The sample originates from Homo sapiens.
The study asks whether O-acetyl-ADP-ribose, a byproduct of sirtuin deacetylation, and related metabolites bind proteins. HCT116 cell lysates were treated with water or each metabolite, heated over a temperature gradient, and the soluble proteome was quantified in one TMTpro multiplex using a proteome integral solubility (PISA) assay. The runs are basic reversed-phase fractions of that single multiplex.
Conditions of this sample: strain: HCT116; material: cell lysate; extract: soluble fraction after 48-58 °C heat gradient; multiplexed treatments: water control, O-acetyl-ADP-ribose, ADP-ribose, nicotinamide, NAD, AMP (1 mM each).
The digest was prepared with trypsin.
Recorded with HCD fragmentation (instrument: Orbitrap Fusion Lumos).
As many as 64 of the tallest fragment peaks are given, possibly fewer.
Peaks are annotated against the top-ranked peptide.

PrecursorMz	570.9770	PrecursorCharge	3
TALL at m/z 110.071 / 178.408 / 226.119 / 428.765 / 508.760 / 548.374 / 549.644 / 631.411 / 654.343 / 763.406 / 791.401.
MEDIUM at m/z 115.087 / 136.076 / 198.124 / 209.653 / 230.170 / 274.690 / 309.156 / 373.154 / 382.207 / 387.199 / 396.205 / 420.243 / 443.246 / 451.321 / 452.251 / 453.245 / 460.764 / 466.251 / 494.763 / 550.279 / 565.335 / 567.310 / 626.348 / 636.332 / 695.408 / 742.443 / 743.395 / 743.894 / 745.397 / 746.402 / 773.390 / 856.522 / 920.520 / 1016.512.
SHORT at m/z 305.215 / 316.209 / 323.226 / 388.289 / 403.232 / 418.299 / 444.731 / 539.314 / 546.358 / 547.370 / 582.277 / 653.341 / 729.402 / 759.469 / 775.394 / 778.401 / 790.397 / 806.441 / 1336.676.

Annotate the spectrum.
451.321 -> y1, 548.374 -> y2, 274.690 -> y2++, 695.408 -> y3, 920.520 -> y5, 460.764 -> y5++, 382.207 -> y7+++, 420.243 -> b1, 567.310 -> b2, 654.343 -> b3, 791.401 -> b4, 396.205 -> b4++, 444.731 -> b5++, 1016.512 -> b6, 508.760 -> b6++, 582.277 -> b7++, 631.411 -> y3-CH4SO, 759.469 -> y4-CH4SO, 806.441 -> y4-NH3, 856.522 -> y5-CH4SO, 428.765 -> y5-CH4SO++, 452.251 -> y5-NH3++, 636.332 -> b3-H2O, 773.390 -> b4-H2O, 387.199 -> b4-H2O++, 539.314 -> a2, 626.348 -> a3, 763.406 -> a4, 549.644 -> prec-CH4SO+++, 198.124 -> internal-PQ-CO, 226.119 -> internal-PQ, 373.154 -> internal-PQM[+15.9949], 110.071 -> imm(H), 305.215 -> intact tag

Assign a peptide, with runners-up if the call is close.
1. [+304.2071]-DFSHPQM[+15.9949]PK[+304.2071], 99%